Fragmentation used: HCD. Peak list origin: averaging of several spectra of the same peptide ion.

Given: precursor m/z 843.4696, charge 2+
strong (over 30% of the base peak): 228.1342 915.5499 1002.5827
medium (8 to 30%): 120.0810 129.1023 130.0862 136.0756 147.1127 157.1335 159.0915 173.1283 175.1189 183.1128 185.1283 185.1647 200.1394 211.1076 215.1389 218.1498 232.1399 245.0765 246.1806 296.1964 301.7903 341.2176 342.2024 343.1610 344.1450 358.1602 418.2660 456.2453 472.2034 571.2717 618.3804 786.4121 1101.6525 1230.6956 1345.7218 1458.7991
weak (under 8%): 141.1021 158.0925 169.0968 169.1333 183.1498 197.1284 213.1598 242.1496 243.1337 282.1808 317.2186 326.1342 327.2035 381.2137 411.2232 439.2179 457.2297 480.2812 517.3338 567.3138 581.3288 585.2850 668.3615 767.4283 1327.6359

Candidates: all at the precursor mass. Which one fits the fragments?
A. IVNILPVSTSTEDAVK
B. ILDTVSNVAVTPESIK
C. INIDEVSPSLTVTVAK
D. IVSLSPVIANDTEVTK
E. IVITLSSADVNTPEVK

C, INIDEVSPSLTVTVAK.

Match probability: 0.99
Labelled peaks:
228.13	b2
1002.58	y10
915.55	y9
147.11	y1
200.14	a2
129.10	y1-H2O
1345.72	y13
1101.65	y11
472.20	NIDE internal
418.27	y4
358.16	IDE internal
211.11	b2-NH3
130.09	y1-NH3
245.08	DE internal
1230.70	y12
344.15	DEV internal
343.16	NID internal
456.25	b4
218.15	y2
215.14	LT internal
1458.80	y14
341.22	b3
618.38	y6
197.13	LT-H2O internal
439.22	b4-NH3
457.23	IDEV internal
585.29	b5
317.22	y3
517.33	y5
326.13	DEV-H2O internal